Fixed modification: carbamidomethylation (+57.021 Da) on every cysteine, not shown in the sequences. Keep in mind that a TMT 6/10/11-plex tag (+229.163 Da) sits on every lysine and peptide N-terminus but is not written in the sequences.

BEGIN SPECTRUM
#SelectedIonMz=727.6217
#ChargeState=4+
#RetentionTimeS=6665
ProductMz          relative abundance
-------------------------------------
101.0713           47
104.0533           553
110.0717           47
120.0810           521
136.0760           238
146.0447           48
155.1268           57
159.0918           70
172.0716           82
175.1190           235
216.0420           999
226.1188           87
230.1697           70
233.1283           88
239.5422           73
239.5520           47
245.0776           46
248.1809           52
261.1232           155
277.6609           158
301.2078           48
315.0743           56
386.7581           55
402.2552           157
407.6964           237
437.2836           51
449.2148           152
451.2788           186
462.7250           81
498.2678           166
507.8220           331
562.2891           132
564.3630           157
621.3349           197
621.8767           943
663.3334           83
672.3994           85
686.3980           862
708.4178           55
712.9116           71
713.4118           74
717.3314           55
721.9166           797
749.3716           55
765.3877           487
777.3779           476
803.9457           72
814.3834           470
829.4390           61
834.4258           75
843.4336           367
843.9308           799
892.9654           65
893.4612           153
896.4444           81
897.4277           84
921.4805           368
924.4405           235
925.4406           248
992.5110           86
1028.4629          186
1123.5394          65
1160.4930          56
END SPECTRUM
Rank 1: ANKEILDEAY[Phospho]VMAGVGSPYVSR
Confidence: 0.99
PTMs: phosphorylation on Y10 | Chemical formula: C120[13C]8H206N29[15N]2O41PS | Calculated monoisotopic mass: 2906.4655 Da | Precursor error: -2.7 ppm | Cleavages seen: 15 of 21 | Species: Homo sapiens
Annotation: [(104.0533, "M immonium"), (136.0760, "Y immonium"), (175.1190, "y1"), (216.0420, "Y(ph) immonium"), (230.1697, "whole tag"), (233.1283, "PY-CO internal"), (245.0776, "DE internal"), (261.1232, "PY internal"), (301.2078, "b1"), (315.0743, "AY[Phospho] internal"), (386.7581, "b3²⁺"), (451.2788, "b4²⁺"), (507.8220, "b5²⁺"), (564.3630, "b6²⁺"), (621.3349, "y5"), (621.8767, "b7²⁺"), (686.3980, "b8²⁺"), (712.9116, "b9-H2O²⁺"), (713.4118, "b9-H2O²⁺ isotope"), (721.9166, "b9²⁺"), (765.3877, "y7"), (834.4258, "b10-H2O²⁺"), (843.4336, "b10²⁺"), (892.9654, "b11²⁺"), (921.4805, "y9"), (992.5110, "y10")]

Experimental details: The material is from Homo sapiens. Sample details: material: epithelial cells; health: HER2-positive breast cancer; extract: phosphotyrosine immunoprecipitation and IMAC phosphopeptide enrichment. Peptides were produced with trypsin as the protease. Note that the data were acquired on Q Exactive with HCD fragmentation.